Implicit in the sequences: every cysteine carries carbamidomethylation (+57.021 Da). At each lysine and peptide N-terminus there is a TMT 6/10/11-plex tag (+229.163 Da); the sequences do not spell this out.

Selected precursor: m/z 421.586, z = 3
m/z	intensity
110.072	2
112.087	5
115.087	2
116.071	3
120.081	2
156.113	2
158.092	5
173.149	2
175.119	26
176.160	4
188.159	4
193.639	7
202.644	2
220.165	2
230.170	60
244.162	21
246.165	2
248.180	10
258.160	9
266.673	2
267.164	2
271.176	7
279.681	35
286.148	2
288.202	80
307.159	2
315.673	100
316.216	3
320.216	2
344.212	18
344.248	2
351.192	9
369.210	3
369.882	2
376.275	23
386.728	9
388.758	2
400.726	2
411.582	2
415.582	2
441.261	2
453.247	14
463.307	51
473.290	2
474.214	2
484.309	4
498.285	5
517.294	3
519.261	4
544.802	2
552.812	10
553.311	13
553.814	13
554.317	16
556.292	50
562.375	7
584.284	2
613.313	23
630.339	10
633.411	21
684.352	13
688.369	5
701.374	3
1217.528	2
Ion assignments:
112.087  R-NH3 immonium
193.639  b1 2+
230.170  tag ion
258.160  b2 2+
307.159  b3-NH3 2+
315.673  b3 2+
351.192  b4 2+
376.275  y1
400.726  b5 2+
415.582  precursor-H2O 3+
463.307  y2
498.285  b2-NH3
562.375  y3
613.313  b3-NH3
630.339  b3
633.411  y4
684.352  b4-NH3
701.374  b4
Best candidate: REDAVSK
Match probability: 0.99
Intensity explained: 47%
Backbone bonds with an ion: 6 of 6
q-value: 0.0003
Residues whose order the peaks leave open: none

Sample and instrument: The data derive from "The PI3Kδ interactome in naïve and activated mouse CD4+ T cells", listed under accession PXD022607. Organism: Mus musculus. Proteins were cut into peptides with trypsin. Fragmentation was carried out by HCD, with Q Exactive Plus as the instrument.